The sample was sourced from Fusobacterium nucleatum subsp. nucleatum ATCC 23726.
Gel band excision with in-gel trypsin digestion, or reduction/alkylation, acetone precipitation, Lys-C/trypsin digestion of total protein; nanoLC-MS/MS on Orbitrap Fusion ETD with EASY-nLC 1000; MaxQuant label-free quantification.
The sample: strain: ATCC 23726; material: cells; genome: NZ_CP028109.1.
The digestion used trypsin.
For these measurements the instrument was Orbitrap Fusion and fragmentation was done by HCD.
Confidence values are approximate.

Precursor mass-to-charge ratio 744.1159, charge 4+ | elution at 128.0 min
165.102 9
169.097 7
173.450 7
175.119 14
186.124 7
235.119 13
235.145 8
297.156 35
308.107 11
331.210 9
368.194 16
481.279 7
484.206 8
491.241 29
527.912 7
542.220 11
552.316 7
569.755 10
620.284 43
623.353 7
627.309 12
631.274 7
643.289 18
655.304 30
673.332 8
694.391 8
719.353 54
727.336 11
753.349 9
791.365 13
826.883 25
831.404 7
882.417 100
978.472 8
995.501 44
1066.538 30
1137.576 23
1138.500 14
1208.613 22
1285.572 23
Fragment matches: 169.097 internal PA, 175.119 y1, 235.119 internal PH, 297.156 internal PAQ, 308.107 b2, 331.210 y3, 368.194 internal PAQA, 481.279 internal PAQAL, 484.206 internal PQEE, 491.241 y4, 542.220 b4, 552.316 internal PAQALA, 569.755 b9++, 620.284 y5, 627.309 a5, 631.274 internal PQEEF, 643.289 b10++, 655.304 b5, 719.353 y6, 727.336 b12++, 791.365 b13++, 826.883 b14++, 882.417 y7, 978.472 y8-NH3, 995.501 y8, 1066.538 y9, 1137.576 y10, 1138.500 b9, 1208.613 y11, 1285.572 b10
Best hit: FC[Carbamidomethyl]PHIPQEEFPAQALAAAIYVEC[Carbamidomethyl]GVR
Match probability: 0.99
Not ruled out: none in contention
PTMs: carbamidomethylation on C2 and carbamidomethylation on C23 | Theoretical neutral mass: 2972.4313 Da | Cleavages seen: 18 of 25 | Taxon: Fusobacterium nucleatum | Observed mass: 2972.434 Da